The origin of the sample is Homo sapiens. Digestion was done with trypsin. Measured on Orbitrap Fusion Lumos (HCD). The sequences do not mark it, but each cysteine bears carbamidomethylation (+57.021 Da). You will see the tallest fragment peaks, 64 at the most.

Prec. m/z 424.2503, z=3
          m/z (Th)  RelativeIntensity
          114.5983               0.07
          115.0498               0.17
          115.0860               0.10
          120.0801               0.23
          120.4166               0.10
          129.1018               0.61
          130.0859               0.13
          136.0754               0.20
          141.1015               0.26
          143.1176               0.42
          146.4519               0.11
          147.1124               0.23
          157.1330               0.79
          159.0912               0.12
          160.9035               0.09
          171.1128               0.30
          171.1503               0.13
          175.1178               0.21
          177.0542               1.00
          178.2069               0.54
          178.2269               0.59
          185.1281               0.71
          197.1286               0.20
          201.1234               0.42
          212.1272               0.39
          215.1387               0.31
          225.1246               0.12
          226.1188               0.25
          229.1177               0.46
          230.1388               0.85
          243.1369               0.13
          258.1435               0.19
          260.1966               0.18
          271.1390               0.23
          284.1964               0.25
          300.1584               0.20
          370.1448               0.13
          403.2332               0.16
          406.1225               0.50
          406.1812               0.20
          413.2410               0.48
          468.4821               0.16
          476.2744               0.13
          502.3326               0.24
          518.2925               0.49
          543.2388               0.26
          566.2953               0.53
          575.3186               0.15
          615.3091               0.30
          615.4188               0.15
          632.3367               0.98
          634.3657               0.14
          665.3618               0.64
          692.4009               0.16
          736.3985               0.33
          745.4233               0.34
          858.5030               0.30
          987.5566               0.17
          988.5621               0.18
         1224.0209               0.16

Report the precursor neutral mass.
1269.729 Da, i.e. (m/z − 1.00728) × 3.

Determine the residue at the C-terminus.
K, lysine.

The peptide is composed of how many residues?
10 residues.

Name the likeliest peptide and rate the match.
LAVEILNK(+114.04)EK [0.99]

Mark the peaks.
129.1018 → y1-H2O
130.0859 → y1-NH3
147.1124 → y1
157.1330 → a2
185.1281 → b2
258.1435 → y2-H2O
284.1964 → b3
413.2410 → b4
518.2925 → y3
615.3091 → y4-NH3
632.3367 → y4
745.4233 → y5
858.5030 → y6

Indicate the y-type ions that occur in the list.
y1, y3, y4, y5 and y6.

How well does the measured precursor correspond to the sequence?
Since the calculated m/z is 424.2504, the error works out to -0.1 ppm.

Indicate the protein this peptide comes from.
Interferon-induced, double-stranded RNA-activated protein kinase (EIF2AK2, P19525), residues 70 to 79.

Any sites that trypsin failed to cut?
No missed cleavages.